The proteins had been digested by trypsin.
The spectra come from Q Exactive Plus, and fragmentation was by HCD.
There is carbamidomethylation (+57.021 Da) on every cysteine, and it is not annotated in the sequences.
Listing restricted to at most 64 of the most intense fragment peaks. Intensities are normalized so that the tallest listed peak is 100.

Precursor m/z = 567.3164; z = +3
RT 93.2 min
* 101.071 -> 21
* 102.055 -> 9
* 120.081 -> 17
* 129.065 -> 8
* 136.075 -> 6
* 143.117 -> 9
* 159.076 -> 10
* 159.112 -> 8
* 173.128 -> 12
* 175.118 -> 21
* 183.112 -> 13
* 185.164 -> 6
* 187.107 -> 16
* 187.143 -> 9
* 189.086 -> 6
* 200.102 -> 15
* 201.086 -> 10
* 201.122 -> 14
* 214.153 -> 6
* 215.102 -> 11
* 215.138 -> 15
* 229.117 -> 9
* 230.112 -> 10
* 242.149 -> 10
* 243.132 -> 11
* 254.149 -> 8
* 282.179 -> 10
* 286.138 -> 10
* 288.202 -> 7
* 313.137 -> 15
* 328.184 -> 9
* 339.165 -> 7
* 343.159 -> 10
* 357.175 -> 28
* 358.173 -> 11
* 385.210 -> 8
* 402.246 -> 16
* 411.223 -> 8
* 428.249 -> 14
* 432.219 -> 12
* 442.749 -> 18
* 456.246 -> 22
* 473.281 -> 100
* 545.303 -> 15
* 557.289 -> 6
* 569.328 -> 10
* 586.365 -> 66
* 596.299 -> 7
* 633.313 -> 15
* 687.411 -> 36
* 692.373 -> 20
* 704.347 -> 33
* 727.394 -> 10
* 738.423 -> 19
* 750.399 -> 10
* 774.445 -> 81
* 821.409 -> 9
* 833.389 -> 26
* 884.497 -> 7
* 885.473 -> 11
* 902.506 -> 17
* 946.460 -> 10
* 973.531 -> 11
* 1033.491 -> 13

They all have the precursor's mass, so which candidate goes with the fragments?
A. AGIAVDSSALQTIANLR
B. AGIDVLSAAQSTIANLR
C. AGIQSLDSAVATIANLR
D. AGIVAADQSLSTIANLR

The answer is AGIDVLSAAQSTIANLR, option B. Matched b and y fragment ions: 9 for A, 15 for B, 8 for C and 9 for D.

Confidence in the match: almost certain
Annotated peaks: y4 = 473.281, y7 = 774.445, y5 = 586.365, y6 = 687.411, b4 = 357.175, b5 = 456.246, y1 = 175.118, a2 = 101.071, y8-H2O²⁺ = 442.749, y8 = 902.506, internal DV-CO = 187.107, y3 = 402.246, internal AQ = 200.102, internal TI = 215.138, internal LS = 201.122, a5 = 428.249, internal LS-H2O = 183.112, internal LS-CO = 173.128, y9 = 973.531, y8-NH3 = 885.473, internal DV = 215.102, internal SAAQ = 358.173, internal SA = 159.076, internal GID = 286.138, b3 = 242.149, b8 = 727.394, b6 = 569.328, internal SAA = 230.112, internal ID = 229.117, internal TI-CO = 187.143, internal IDV = 328.184, b2 = 129.065, internal GIDV = 385.210, y2 = 288.202, y8-H2O = 884.497, b4-H2O = 339.165, internal ST = 189.086, a3 = 214.153